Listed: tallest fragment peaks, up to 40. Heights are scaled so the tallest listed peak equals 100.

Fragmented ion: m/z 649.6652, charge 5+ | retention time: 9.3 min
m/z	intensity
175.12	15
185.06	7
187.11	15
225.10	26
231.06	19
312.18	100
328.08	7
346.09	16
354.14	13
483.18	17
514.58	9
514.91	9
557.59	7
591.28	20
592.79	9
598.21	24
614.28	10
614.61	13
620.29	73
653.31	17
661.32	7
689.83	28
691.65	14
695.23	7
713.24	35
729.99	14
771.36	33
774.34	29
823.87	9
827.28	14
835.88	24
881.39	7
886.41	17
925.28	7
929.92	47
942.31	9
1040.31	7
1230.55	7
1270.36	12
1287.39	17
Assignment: SHEEDDNDDDDVSTEYGHQAHRHQDHR
Posterior probability: 0.99
Other candidates: nothing close
Mods: none | Chemical formula: C128H182N46O55 | Error: +1.2 ppm | Explained intensity: 88% | Backbone bonds with an ion: 19 of 26 | Protein: Sarcoplasmic reticulum histidine-rich calcium-binding protein (HRC, P23327) | Species: Homo sapiens | Order not fixed by the main ion series: S1-H2, Q19-D25
Matched peaks: 312.18 = y2 | 620.29 = y15+++ | 929.92 = y15++ | 713.24 = b6 | 771.36 = y12++ | 689.83 = y11++ | 225.10 = b2 | 598.21 = b5 | 835.88 = y13++ | 591.28 = y14+++ | 231.06 = internal-DD | 886.41 = y14++ | 1287.39 = b11 | 483.18 = b4 | 653.31 = y16+++ | 346.09 = internal-DDD | 175.12 = y1 | 187.11 = internal-VS | 827.28 = b7 | 691.65 = y17+++ | 729.99 = y18+++ | 354.14 = b3 | 1270.36 = b11-NH3 | 514.91 = y12+++ M+1 | 514.58 = y12+++ | 592.79 = y9++ | 942.31 = b8 | 1040.31 = b9-NH3 | 661.32 = y10++ | 557.59 = y13+++ | 695.23 = b6-H2O | 925.28 = b8-NH3

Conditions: Species: Homo sapiens. Tissue homogenized, TCA precipitated, reduced/alkylated, Lys-C/trypsin in-solution digest, C18 SepPak desalting, high-pH reversed-phase prefractionation into 12 fractions; nano-LC C18 1 h gradient, Q Exactive HF, positive ESI, data-dependent Top12 HCD. Experimental condition: material: right atrium biopsy; clinical group: mitral valve regurgitation; fraction: 5. Protease: trypsin. Fragment ions were generated by HCD.